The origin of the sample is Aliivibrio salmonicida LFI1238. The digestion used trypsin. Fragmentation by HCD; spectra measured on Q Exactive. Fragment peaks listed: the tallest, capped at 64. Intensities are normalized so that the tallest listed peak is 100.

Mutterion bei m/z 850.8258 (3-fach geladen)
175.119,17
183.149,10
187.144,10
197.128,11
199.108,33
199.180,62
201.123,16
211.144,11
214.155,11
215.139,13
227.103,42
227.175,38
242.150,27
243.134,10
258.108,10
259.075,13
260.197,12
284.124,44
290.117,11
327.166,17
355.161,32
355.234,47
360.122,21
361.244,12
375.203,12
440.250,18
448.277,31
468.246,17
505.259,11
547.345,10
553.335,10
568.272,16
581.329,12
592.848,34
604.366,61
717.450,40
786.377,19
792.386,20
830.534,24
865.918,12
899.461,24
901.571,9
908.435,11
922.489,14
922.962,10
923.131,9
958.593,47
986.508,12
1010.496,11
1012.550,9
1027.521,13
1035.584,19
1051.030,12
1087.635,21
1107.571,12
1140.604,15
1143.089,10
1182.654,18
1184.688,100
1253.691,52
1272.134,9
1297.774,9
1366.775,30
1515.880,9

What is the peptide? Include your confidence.
LLQITDTHLFALPEGALLGVSTLK (confidence 0.99)

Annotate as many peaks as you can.
* 183.149 = int. LP-CO
* 187.144 = int. IT-CO
* 197.128 = int. IT-H2O
* 199.108 = int. PE-CO
* 199.180 = a2
* 211.144 = int. LP
* 214.155 = int. LQ-CO
* 215.139 = int. IT
* 227.103 = int. PE
* 227.175 = b2
* 242.150 = int. LQ
* 258.108 = int. EGA
* 260.197 = y2
* 284.124 = int. PEG
* 355.161 = int. PEGA
* 355.234 = b3
* 361.244 = y3
* 448.277 = y4
* 468.246 = int. PEGAL
* 547.345 = y5
* 581.329 = int. PEGALL
* 592.848 = y12^2+
* 604.366 = y6
* 717.450 = y7
* 830.534 = y8
* 901.571 = y9
* 958.593 = y10
* 1035.584 = b9
* 1087.635 = y11
* 1182.654 = b10
* 1184.688 = y12
* 1253.691 = b11
* 1297.774 = y13
* 1366.775 = b12
* 1515.880 = y15

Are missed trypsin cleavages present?
No site was missed.

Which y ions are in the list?
y2, y3, y4, y5, y6, y7, y8, y9, y10, y11, y12, y13 and y15.

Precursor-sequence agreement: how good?
Referenced to the computed m/z of 850.8229, the error is +3.4 ppm.

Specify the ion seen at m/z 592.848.
m/z 592.848 is due to y12^2+, that is, the last 12 residues (PEGALLGVSTLK), charge 2+.